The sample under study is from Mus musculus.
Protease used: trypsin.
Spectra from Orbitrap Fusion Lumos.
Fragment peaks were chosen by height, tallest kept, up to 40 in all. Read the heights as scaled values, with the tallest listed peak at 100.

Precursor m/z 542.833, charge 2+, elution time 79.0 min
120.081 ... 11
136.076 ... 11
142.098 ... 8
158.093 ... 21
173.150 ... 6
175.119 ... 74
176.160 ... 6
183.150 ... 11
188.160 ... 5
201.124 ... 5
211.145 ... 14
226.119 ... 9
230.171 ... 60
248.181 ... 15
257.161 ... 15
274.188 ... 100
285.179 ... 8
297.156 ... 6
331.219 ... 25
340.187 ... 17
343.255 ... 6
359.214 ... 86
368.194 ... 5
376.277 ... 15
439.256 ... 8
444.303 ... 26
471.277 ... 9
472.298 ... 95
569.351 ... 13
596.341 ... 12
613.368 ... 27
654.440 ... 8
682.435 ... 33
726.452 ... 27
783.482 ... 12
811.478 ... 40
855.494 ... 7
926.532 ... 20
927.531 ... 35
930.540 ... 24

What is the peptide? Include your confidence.
(+229.16)-EIPLEVR
Assignment confidence: fairly confident, 85%
Runners-up: (+229.16)-ELPIEVR - doubtful, 15%
The I/L forms fit the peaks equally well.

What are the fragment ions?
175.119 is y1, 274.188 is y2, 613.368 is y5, 726.452 is y6, 359.214 is b1, 472.298 is b2, 569.351 is b3, 682.435 is b4, 811.478 is b5, 158.093 is y1-NH3, 257.161 is y2-NH3, 596.341 is y5-NH3, 331.219 is a1, 444.303 is a2, 654.440 is a4, 783.482 is a5, 183.150 is internal IP-CO, 211.145 is internal IP, 340.187 is internal PLE, 439.256 is internal PLEV, 230.171 is intact tag